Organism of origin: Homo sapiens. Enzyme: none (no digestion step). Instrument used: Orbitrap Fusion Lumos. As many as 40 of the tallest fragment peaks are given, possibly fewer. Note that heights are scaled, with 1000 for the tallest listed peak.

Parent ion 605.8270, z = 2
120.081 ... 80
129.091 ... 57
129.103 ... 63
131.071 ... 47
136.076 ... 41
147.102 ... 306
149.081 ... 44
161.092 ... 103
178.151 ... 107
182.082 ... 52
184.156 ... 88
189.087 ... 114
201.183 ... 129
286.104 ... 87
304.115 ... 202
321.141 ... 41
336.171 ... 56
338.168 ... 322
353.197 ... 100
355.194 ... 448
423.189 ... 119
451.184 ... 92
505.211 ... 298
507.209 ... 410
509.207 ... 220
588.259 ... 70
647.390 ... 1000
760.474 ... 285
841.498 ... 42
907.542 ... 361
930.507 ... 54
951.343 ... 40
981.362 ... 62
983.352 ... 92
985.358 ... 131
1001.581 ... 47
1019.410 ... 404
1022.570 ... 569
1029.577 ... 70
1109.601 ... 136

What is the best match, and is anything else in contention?
#1 TSDFIPRLVY - 99%

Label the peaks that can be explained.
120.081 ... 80 imm. F
129.091 ... 57 ?
129.103 ... 63 ?
131.071 ... 47 ?
136.076 ... 41 imm. Y
147.102 ... 306 ?
149.081 ... 44 ?
161.092 ... 103 a2+
178.151 ... 107 ?
182.082 ... 52 y1+
184.156 ... 88 ?
189.087 ... 114 b2+
201.183 ... 129 ?
286.104 ... 87 b3-H2O+
304.115 ... 202 b3+
321.141 ... 41 ?
336.171 ... 56 ?
338.168 ... 322 ?
353.197 ... 100 ?
355.194 ... 448 ?
423.189 ... 119 a4+
451.184 ... 92 b4+
505.211 ... 298 ?
507.209 ... 410 ?
509.207 ... 220 ?
588.259 ... 70 ?
647.390 ... 1000 y5+
760.474 ... 285 y6+
841.498 ... 42 ?
907.542 ... 361 y7+
930.507 ... 54 b8+
951.343 ... 40 ?
981.362 ... 62 ?
983.352 ... 92 ?
985.358 ... 131 ?
1001.581 ... 47 a9+
1019.410 ... 404 ?
1022.570 ... 569 y8+
1029.577 ... 70 b9+
1109.601 ... 136 y9+